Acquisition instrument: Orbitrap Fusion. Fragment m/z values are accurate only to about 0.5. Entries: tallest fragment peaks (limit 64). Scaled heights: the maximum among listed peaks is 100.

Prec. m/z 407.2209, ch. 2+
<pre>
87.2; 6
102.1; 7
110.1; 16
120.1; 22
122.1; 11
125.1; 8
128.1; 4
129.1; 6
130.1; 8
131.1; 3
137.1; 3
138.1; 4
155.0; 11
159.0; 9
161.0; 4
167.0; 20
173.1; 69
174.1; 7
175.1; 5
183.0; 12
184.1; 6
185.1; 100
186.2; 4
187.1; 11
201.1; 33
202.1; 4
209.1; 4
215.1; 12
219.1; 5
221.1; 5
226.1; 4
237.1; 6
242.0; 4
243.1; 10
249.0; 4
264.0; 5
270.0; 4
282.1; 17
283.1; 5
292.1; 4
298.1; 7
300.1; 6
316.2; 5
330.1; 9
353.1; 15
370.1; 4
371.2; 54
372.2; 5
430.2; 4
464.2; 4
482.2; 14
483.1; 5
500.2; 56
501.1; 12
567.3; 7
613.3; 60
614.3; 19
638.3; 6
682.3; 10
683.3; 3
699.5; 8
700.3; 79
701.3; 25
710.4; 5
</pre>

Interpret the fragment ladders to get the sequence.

Precursor record: m/z 407.2209 | charge 2+ | neutral mass 812.427 Da.

y ladder (C-terminus first), start = water + proton (19.018):
y 185.1: +166.1 = a stretch that the mass alone does not identify
y 371.2: +186.1 = a mass that would fit W, or A + D, or E + G, or S + V
y 500.2: +129.0 = E
y 613.3: +113.1 = L/I
y 700.3: +87.0 = S
Subtracting the last y ion from MH+: 113.1 = L/I

Combined: LSLE<186.1><166.1>. These steps give only the mass of each gap. Leu and Ile weigh the same, so both are written L.

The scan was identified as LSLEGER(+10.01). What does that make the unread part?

186.1 Da is GE, whose residues add up to 186.064.
166.1 Da is R(+10.01), whose residues add up to 166.109.
The peptide's calculated mass is 812.427 Da.

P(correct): 99%
Peak assignments:
y1-H2O 167.0
a2 173.1
b2-H2O 183.0
y1 185.1
b2 201.1
y3-H2O 353.1
y3 371.2
y3 iso1 372.2
b5-H2O or y4-H2O 482.2
y4 500.2
y4 iso1 501.1
y5 613.3
y5 iso1 614.3
y6-H2O 682.3
y6 700.3
y6 iso1 701.3